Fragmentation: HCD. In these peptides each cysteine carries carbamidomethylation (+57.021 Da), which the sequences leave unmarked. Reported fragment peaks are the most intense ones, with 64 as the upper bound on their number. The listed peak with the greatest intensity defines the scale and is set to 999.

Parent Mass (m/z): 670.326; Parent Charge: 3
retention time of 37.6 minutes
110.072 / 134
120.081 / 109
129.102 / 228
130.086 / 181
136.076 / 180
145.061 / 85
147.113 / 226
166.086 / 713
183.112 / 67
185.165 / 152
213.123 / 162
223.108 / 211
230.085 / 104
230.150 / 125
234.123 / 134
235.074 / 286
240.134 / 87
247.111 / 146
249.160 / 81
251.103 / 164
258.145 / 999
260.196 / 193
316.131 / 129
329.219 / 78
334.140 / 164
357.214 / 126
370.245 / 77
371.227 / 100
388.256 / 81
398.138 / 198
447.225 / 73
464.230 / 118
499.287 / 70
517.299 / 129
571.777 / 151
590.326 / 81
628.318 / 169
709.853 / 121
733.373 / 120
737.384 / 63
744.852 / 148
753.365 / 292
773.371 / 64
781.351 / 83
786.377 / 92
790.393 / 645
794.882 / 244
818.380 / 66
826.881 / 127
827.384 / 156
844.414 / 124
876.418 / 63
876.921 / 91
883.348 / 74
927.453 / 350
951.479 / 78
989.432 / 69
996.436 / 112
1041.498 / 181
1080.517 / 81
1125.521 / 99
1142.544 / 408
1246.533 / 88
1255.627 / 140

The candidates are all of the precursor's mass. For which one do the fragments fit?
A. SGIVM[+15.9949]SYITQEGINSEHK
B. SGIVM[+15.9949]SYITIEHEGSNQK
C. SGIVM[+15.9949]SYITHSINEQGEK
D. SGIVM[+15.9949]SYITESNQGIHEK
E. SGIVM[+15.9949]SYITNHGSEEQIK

Best fit: E

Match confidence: 99%
Annotation: 110.07 imm(H), 129.10 y1-H2O, 130.09 y1-NH3, 136.08 imm(Y), 145.06 b2, 147.11 y1, 223.11 internal SY-CO, 230.15 a3, 235.07 internal M[+15.9949]S, 240.13 b3-H2O, 247.11 internal VM[+15.9949], 251.10 internal SY, 258.15 b3, 260.20 y2, 316.13 internal VM[+15.9949]S-H2O, 329.22 a4, 334.14 internal VM[+15.9949]S, 357.21 b4, 370.25 y3-H2O, 371.23 y3-NH3, 388.26 y3, 398.14 internal M[+15.9949]SY, 447.23 internal IVM[+15.9949]S, 464.23 y8^2, 499.29 y4-H2O, 517.30 y4, 571.78 y10^2, 628.32 y11^2, 709.85 y12^2, 733.37 y6, 744.85 y13-NH3^2, 753.37 y13^2, 773.37 y7-NH3, 790.39 y7, 794.88 y14-CH4SO^2, 826.88 y14^2, 827.38 y14^2 isotope, 844.41 y15-CH4SO^2, 876.42 y15^2, 876.92 y15^2 isotope, 927.45 y8, 1041.50 y9, 1125.52 y10-NH3, 1142.54 y10, 1255.63 y11